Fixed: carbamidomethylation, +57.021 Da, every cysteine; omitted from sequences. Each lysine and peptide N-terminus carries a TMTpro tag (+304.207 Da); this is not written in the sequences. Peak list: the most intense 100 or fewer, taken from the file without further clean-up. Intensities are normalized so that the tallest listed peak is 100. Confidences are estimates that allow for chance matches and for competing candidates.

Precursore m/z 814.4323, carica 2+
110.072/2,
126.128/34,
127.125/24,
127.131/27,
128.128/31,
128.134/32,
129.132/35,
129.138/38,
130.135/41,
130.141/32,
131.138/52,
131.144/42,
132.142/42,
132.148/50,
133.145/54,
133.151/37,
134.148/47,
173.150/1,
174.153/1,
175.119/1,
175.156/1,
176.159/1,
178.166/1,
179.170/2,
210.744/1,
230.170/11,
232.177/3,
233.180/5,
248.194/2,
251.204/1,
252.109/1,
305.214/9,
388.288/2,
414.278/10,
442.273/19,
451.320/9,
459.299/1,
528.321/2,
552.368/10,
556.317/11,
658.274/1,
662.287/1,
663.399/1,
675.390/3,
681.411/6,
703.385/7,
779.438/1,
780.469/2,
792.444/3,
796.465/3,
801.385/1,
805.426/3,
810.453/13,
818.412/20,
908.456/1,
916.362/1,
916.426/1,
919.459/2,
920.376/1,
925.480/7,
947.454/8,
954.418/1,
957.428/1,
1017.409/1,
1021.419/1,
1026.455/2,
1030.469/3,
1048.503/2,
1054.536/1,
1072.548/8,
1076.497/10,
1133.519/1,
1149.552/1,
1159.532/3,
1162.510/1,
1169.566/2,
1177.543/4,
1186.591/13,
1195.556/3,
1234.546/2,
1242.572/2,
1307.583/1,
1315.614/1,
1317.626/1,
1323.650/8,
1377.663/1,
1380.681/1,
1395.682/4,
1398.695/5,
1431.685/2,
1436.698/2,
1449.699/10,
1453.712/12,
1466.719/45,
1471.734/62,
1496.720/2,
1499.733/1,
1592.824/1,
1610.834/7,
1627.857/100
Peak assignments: y1 +K (451.320); y2 +T (552.368); y3 +E (681.411); y4 +E (810.453); y5 +D (925.480); y6 +F (1072.548); y7 +N (1186.591); b1 +H (442.273); b2 +N (556.317); b3 +F (703.385); b4 +D (818.412); b5 +E (947.454); b6 +E (1076.497); b7 +T (1177.543); y3-H2O (663.399); y4-H2O (792.444); y5-NH3 (908.456); y6-H2O (1054.536); y7-NH3 (1169.566); b4-NH3 (801.385); b7-H2O (1159.532); a1 (414.278); a2 (528.321); a3 (675.390); a5 (919.459); a6 (1048.503); a7 (1149.552); parent-H2O(2+) (805.426); parent (1627.857); imm H (110.072); whole tag (305.214); tag reporter (126.128); tag reporter (127.125); tag reporter (127.131); tag reporter (128.128); tag reporter (128.134); tag reporter (129.132); tag reporter (129.138); tag reporter (130.135); tag reporter (130.141); tag reporter (131.138); tag reporter (131.144); tag reporter (132.142); tag reporter (132.148); tag reporter (133.145); tag reporter (133.151); tag reporter (134.148)
Interpretation: HNFDEETK
Certainty: secure, 99%
Mods: only the fixed ones; Formula: C59[13C]14H112N14[15N]4O23; Error: +0.1 ppm; Share of listed intensity explained: 80%; Source protein: NADH dehydrogenase [ubiquinone] 1 alpha subcomplex subunit 13 (NDUFA13, A0A9F2QZF5); Position in protein: 91-98; Neutral mass: 1626.850 Da; Residues the ladder does not order: none

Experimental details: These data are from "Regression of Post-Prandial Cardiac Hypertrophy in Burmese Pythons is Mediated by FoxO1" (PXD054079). The analysed material came from Python bivittatus. Recorded for this sample: material: heart ventricle tissue; mixed: pooled feeding timepoints (TMT multiplex). The peptides come from proteins digested with trypsin. The instrument was Q Exactive HF-X. Charge deconvolution was applied to those fragments whose charge was readable.